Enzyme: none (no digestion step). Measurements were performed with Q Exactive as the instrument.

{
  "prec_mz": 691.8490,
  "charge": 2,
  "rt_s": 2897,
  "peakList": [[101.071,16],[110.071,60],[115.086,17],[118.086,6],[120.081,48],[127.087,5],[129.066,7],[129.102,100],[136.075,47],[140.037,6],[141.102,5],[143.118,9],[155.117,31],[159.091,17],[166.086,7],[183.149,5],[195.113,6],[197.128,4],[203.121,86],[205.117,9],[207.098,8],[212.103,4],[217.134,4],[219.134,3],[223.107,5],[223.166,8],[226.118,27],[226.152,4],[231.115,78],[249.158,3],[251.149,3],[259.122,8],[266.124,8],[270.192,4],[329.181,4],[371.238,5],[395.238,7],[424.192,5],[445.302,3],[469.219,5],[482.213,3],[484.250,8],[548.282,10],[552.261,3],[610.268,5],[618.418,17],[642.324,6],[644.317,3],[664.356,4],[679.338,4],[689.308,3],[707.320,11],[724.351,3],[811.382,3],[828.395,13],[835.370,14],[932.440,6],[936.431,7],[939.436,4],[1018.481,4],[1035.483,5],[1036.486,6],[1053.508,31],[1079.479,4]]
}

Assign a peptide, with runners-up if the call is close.
VMVPQWGTHQTV
Estimated confidence: 99%
Other candidates: none found

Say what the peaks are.
101.071 -> Imm-Q, 110.071 -> Imm-H, 118.086 -> y_1, 159.091 -> Imm-W, 203.121 -> a_2, 219.134 -> y_2, 231.115 -> b_2, 329.181 -> y_3-H2O, 424.192 -> internal GTHQ, 469.219 -> internal PQWG, 482.213 -> internal WGTH, 484.250 -> y_4, 642.324 -> y_6, 707.320 -> internal PQWGTH, 724.351 -> b_6-NH3, 811.382 -> y_7-NH3, 828.395 -> y_7, 939.436 -> y_8-NH3, 1018.481 -> b_9-H2O, 1035.483 -> y_9-H2O, 1036.486 -> b_9, 1053.508 -> y_9

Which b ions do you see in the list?
b2 and b9.

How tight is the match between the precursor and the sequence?
We calculate m/z 691.8479, so the error is +1.6 ppm.